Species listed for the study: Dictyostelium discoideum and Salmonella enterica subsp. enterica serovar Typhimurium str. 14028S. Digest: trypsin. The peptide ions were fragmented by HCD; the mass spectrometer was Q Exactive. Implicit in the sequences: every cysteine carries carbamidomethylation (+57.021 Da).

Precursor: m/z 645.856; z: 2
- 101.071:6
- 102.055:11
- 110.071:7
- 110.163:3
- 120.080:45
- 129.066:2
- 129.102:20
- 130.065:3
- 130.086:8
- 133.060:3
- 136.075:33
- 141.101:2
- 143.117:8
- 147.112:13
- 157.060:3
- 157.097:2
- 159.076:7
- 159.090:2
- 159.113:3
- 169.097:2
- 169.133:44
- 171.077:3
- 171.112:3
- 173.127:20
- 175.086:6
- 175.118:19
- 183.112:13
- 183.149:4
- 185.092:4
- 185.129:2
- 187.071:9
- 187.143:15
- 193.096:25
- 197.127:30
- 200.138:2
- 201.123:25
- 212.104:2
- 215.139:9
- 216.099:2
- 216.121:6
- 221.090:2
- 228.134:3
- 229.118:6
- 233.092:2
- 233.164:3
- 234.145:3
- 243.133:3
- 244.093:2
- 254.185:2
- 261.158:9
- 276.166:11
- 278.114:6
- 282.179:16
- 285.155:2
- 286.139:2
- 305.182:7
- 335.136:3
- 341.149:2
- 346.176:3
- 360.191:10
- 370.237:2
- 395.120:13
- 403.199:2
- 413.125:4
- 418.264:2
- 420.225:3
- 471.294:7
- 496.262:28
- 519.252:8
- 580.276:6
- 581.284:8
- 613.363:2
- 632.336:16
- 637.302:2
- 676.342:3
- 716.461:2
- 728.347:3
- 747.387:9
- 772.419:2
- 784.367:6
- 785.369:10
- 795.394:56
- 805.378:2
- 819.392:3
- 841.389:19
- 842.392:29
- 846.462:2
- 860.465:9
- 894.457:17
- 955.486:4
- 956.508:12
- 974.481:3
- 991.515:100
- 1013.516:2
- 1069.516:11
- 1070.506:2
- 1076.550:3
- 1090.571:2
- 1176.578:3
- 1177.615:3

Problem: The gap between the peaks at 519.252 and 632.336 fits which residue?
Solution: Difference 113.084, in line with leucine or isoleucine (L/I) (residue mass 113.084).

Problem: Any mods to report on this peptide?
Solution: No, none.

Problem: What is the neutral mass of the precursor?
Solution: Evaluating 2 × (m/z − 1.00728) gives 1289.697 Da.

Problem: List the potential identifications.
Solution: LSVPVYLNETR
Reliability: confident
Other candidates: none in contention

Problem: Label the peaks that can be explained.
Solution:
y1 175.118
y2 276.166
y4 519.252
y5 632.336
y6 795.394
y7 894.457
y8 991.515
y8 2+ 496.262
y10 1177.615
b2 201.123
y8-NH3 974.481
b2-H2O 183.112
b3-H2O 282.179
a2 173.127
PVY internal 360.191
imm. E 102.055
imm. Y 136.075

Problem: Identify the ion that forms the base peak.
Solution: At m/z 991.515 the ion is y8, which denotes the last 8 residues (PVYLNETR), charge 1+.